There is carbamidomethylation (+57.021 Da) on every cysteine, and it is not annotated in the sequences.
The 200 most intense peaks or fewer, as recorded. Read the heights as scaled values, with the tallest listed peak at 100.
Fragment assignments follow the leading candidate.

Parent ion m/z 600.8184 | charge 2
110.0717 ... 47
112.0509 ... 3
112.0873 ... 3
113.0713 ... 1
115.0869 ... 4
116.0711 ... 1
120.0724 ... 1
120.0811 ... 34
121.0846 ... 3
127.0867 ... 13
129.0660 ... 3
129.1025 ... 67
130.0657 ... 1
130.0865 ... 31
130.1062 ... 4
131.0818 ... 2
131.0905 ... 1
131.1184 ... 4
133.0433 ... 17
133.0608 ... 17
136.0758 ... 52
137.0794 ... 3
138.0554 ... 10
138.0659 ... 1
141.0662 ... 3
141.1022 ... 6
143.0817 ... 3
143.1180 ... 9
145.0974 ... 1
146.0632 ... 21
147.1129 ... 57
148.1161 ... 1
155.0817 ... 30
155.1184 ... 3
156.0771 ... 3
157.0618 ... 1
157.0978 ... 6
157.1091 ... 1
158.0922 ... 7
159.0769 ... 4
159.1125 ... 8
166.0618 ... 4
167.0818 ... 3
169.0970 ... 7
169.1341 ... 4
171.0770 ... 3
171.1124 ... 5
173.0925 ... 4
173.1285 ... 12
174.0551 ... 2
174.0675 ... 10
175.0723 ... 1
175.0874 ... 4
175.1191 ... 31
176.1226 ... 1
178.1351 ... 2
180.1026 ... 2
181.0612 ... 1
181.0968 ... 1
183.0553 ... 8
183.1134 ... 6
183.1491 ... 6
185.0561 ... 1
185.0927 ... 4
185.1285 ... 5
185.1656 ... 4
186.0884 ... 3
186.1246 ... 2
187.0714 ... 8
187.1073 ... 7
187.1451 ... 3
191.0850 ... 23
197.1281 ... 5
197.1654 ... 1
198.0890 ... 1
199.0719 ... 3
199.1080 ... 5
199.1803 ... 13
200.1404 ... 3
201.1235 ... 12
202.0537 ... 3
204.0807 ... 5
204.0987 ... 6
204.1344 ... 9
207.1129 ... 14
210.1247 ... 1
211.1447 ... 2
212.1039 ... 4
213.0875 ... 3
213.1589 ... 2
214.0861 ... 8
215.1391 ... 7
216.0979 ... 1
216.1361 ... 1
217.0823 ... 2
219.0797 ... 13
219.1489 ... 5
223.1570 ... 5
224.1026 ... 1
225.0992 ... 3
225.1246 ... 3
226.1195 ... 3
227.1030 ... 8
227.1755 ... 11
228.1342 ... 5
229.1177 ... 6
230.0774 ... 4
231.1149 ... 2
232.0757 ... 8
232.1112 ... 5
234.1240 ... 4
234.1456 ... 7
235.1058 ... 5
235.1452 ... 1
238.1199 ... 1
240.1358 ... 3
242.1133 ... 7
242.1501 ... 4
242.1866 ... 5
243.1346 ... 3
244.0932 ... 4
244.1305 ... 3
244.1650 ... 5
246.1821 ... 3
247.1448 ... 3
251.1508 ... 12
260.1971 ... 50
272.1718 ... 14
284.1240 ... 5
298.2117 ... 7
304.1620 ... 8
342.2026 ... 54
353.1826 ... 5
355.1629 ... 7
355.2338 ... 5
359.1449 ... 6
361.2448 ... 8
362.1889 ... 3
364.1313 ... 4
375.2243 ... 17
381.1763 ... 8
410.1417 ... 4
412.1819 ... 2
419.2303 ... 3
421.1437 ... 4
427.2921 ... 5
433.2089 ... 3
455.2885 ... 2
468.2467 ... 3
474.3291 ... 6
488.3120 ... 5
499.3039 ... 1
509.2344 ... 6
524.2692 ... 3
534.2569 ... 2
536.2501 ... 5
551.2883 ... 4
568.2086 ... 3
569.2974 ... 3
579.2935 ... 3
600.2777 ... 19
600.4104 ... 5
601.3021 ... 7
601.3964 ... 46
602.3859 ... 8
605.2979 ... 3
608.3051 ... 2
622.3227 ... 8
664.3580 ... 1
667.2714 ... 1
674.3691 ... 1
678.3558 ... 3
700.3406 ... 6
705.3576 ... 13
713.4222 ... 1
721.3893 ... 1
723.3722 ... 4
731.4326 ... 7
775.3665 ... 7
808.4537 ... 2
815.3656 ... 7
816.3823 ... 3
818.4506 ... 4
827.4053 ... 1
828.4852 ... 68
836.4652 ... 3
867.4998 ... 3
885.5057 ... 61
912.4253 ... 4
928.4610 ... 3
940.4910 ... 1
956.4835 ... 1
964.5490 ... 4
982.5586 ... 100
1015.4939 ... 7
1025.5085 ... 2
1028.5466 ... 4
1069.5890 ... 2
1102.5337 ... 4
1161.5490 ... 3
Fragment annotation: y_1 +K 147.1129, y_2 +L 260.1971, y_3 +T 361.2448, y_4 +L 474.3291, y_6 +EQ 731.4326, y_7 +P 828.4852, y_8 +G 885.5057, y_9 +P 982.5586, y_10 +S 1069.5890, b_2 +MS 219.0797, y_1-H2O 129.1025, y_1-NH3 130.0865, y_2-H2O 242.1866, y_6-H2O 713.4222, y_8-H2O 867.4998, y_9-H2O 964.5490, a_2 191.0850, internal SPG-H2O 224.1026, internal SPG 242.1133, internal GPE 284.1240, internal PEQ 355.1629, internal PGPE 381.1763, internal GPEQ 412.1819, internal PEQL 468.2467, internal PGPEQ 509.2344, internal PEQLT 569.2974, internal PGPEQL 622.3227, y_1-H2O isotope 130.1062, y_1-NH3 isotope 131.0905, y_1 isotope 148.1161
Hits:
1) MSPGPEQLTLK - 99%
Molecular formula: C52H89N13O17S | Monoisotopic mass: 1199.6220 Da | Precursor error: +0.2 ppm | Share of listed intensity explained: 35% | Observed mass: 1199.622 Da

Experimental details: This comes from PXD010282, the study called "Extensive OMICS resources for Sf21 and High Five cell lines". Species listed for the study: Spodoptera frugiperda and Trichoplusia ni. Sample conditions: strain: Sf21; material: cells; extract: tryptic peptides, high pH reversed-phase prefractionated; method: MaxQuant Andromeda peak list, HCD FTMS. Enzyme used for proteolysis: trypsin. Note that fragments of known charge are reported as if singly charged.